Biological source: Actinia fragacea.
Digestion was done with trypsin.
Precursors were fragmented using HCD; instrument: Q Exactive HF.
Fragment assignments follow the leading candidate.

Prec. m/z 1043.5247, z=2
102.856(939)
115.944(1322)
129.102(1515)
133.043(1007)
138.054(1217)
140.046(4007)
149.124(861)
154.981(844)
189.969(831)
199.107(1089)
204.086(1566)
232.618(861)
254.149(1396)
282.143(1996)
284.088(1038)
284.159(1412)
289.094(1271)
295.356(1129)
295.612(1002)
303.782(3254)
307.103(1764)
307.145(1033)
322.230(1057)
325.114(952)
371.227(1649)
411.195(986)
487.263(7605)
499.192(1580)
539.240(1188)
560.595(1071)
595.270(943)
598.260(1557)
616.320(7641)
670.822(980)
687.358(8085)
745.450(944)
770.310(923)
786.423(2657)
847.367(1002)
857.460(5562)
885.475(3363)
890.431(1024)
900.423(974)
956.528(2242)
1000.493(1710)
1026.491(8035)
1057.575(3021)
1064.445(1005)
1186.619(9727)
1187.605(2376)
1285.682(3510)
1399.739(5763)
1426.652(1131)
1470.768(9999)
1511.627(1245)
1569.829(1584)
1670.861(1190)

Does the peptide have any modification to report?
Yes, modified as follows: carbamidomethylation on C2 and carbamidomethylation on C19.

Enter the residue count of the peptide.
20 residues in total.

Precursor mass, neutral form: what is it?
Taking the proton mass 1.00728 off the m/z and then multiplying by 2 gives 2085.035 Da.

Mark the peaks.
616.320  y5
687.358  y6
786.423  y7
857.460  y8
956.528  y9
1057.575  y10
1186.619  y11
1285.682  y12
1399.739  y13
1470.768  y14
1569.829  y15
1670.861  y16
900.423  b9
499.192  b5-H2O
598.260  b6-H2O
199.107  PT internal
371.227  TVAV internal
133.043  imm. C(cam)

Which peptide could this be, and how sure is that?
* GC(cam)PTTVANVETVAVAPAIC(cam)R | 0.99

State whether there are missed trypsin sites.
Zero missed sites.

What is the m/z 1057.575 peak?
Peak at m/z 1057.575, assigned y10: the last 10 residues (TVAVAPAICR), charge 1+.